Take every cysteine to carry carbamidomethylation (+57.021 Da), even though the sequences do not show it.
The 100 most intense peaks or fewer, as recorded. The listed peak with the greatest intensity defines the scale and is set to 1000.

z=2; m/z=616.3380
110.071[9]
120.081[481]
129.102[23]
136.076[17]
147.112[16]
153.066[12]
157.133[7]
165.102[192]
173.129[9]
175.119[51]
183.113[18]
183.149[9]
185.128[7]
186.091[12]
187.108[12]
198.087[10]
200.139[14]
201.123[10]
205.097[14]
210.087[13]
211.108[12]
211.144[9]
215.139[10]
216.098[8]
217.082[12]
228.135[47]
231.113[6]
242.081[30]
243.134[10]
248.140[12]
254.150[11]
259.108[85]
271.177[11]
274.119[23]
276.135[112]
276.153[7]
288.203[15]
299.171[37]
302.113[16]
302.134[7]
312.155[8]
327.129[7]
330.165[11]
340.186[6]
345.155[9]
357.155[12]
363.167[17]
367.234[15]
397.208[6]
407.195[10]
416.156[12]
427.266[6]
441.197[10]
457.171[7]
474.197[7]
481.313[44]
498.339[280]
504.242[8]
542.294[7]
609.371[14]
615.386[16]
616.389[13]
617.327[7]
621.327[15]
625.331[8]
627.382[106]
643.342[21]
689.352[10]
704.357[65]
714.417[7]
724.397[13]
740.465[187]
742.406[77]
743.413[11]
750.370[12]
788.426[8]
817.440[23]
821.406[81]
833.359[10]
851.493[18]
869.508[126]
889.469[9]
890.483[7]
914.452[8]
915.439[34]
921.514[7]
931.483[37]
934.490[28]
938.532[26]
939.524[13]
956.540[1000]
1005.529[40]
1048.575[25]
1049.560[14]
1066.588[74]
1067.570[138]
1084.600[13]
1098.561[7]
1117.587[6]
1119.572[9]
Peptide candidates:
  FQSELEPILR | 99%
PTMs: none; Formula: C56H90N14O17; Calculated mass: 1230.6608 Da; Precursor error: +0.5 ppm; Backbone bonds with an ion: 8 of 9; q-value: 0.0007; Observed mass: 1230.661 Da; Order not fixed by the main ion series: P7-I8
Explained peaks: 175.119 -> y_1+, 288.203 -> y_2+, 498.339 -> y_4+, 627.382 -> y_5+, 740.465 -> y_6+, 869.508 -> y_7+, 956.540 -> y_8+, 1084.600 -> y_9+, 276.135 -> b_2+, 363.167 -> b_3+, 271.177 -> y_2-NH3+, 481.313 -> y_4-NH3+, 609.371 -> y_5-H2O+, 851.493 -> y_7-H2O+, 938.532 -> y_8-H2O+, 1066.588 -> y_9-H2O+, 1067.570 -> y_9-NH3+, 259.108 -> b_2-NH3+, 345.155 -> b_3-H2O+, 474.197 -> b_4-H2O+, 248.140 -> a_2+, 183.149 -> internal PI-CO, 198.087 -> internal QS-H2O, 211.144 -> internal PI, 215.139 -> internal EL-CO, 216.098 -> internal QS, 217.082 -> internal SE, 243.134 -> internal EL, 312.155 -> internal SEL-H2O, 330.165 -> internal SEL, 340.186 -> internal LEP, 120.081 -> F immonium
Probable co-eluting peptide: LNAIAETLMEK [z=2] - 147.112 -> y_1+, 228.135 -> b_2+, 276.153 -> y_2+, 299.171 -> b_3+, 407.195 -> y_3+, 621.327 -> y_5+, 750.370 -> y_6+, 821.406 -> y_7+, 934.490 -> y_8+, 1005.529 -> y_9+, 1119.572 -> y_10+

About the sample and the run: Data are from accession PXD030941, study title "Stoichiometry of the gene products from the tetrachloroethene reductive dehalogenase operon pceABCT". Digestion of the proteins employed trypsin. The peptides were measured on Orbitrap Exploris 480.